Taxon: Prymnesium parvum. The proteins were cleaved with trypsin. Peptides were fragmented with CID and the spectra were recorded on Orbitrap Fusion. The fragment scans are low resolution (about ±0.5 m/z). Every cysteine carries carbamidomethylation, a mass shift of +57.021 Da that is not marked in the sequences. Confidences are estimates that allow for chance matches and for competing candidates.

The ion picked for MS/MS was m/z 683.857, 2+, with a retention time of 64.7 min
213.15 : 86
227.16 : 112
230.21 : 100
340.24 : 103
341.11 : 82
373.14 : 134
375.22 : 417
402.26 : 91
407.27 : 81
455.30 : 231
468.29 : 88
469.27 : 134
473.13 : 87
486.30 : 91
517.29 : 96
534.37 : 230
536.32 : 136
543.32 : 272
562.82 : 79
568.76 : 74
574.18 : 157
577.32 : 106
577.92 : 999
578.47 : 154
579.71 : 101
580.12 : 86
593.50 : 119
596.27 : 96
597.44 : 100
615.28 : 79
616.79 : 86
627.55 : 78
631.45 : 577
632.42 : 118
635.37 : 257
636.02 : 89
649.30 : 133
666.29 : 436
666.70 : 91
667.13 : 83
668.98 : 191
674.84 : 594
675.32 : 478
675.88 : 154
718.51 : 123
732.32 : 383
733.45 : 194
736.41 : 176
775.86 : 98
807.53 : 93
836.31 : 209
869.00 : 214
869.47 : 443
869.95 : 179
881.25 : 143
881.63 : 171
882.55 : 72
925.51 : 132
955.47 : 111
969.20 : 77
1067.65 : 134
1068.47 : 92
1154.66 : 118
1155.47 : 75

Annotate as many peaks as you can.
577.92: y(10)++
674.84: prec-H2O++
631.45: y(6)
732.32: y(7)
635.37: b(5)
455.30: y(4)-H2O
733.45: y(7) 13C
736.41: b(6)
574.18: y(5)
536.32: b(4)
373.14: b(3)
718.51: b(6)-H2O
632.42: y(6) 13C
1154.66: y(10)
402.26: y(3)
473.13: y(4)
213.15: b(2)
627.55: y(11)++
1155.47: y(10) 13C
568.76: y(10)-H2O++

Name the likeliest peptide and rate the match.
LVCYVTGTANIR (0.99)

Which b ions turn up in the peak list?
b2, b3, b4, b5 and b6.